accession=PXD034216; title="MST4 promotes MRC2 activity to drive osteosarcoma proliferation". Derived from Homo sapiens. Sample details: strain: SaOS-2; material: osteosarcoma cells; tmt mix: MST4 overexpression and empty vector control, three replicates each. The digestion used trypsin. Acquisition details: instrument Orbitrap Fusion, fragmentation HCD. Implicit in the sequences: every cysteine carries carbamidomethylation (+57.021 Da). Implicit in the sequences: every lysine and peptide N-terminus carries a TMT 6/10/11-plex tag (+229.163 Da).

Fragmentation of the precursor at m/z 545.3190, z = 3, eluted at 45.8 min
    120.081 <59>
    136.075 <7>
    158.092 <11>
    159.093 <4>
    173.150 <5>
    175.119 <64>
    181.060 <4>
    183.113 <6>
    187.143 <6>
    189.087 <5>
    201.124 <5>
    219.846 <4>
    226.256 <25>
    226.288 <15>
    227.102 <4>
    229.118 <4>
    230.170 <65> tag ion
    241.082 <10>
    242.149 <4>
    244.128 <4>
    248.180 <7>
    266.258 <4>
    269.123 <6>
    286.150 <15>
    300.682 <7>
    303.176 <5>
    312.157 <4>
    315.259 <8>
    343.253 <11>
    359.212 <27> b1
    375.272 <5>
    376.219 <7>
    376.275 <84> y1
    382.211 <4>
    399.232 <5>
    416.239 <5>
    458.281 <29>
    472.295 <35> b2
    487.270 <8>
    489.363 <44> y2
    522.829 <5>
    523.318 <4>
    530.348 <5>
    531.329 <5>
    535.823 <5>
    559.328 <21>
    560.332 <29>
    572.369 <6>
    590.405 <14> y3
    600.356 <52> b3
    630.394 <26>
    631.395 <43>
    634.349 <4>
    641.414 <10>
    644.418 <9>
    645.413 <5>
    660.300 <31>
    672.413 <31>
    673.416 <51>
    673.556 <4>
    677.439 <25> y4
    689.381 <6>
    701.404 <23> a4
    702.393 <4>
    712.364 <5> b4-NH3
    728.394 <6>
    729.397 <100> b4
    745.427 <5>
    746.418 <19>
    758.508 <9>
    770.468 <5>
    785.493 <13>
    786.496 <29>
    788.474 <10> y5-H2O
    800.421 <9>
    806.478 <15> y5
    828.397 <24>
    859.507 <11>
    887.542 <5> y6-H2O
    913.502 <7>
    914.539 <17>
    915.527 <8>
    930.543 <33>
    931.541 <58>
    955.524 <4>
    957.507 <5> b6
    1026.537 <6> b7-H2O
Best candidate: ELQEVESTLK (prob. 0.99)
PTMs: only the fixed ones; Theoretical neutral mass: 1632.9340 Da; Intensity explained: 35%; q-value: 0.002; Observed mass: 1632.935 Da